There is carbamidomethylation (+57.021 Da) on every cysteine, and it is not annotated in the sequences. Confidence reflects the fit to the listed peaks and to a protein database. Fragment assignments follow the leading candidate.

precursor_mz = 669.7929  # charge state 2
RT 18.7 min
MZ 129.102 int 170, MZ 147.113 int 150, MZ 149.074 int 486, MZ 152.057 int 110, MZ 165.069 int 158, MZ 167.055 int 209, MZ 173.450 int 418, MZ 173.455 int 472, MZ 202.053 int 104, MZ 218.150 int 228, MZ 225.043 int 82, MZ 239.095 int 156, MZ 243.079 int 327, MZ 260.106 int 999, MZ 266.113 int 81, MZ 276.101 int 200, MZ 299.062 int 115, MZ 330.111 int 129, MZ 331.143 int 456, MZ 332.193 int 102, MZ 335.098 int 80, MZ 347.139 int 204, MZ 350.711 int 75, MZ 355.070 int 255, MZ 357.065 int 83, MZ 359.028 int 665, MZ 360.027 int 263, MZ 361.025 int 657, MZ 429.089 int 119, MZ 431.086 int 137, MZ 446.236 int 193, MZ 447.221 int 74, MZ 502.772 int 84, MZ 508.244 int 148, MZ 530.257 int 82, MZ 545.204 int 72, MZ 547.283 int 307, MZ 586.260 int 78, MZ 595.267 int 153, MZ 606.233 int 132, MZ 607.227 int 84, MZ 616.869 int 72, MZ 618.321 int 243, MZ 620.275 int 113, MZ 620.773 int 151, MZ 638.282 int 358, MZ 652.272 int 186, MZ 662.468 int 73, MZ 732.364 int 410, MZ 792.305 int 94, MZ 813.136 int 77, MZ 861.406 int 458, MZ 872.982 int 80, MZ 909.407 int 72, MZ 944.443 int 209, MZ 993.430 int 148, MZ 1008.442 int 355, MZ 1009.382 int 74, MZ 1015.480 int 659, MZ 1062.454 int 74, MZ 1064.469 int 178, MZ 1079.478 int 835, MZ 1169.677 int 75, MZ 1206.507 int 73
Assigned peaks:
y1 147.113
y2 218.150
y3 332.193
y4 446.236
y5 547.283
y6 618.321
y7 732.364
y8 861.406
y9 1008.442
y10 1079.478
b2 260.106
b3 331.143
b5 607.227
b7 792.305
y1-H2O 129.102
y5-NH3 530.257
y9-CH4SO 944.443
y10-CH4SO 1015.480
y10-NH3 1062.454
y11-H2O++ 595.267
b2-NH3 243.079
internal QAM[+15.9949] 347.139
Best candidate: MQAM[+15.9949]ENATNNAK
ID confidence: 0.99
Calculated monoisotopic mass: 1337.5704 Da
Mass error: +0.6 ppm
Intensity explained: 48%
Cleavages seen: 10 of 11
Neutral mass: 1337.571 Da

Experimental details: The study covers Sulfurospirillum multivorans and Sulfurospirillum cavolei NBRC 109482. The sample: material: cells; extract: crude extract, short SDS gel cleanup. The digesting enzyme was trypsin. MS/MS on Orbitrap Fusion, fragmentation by HCD.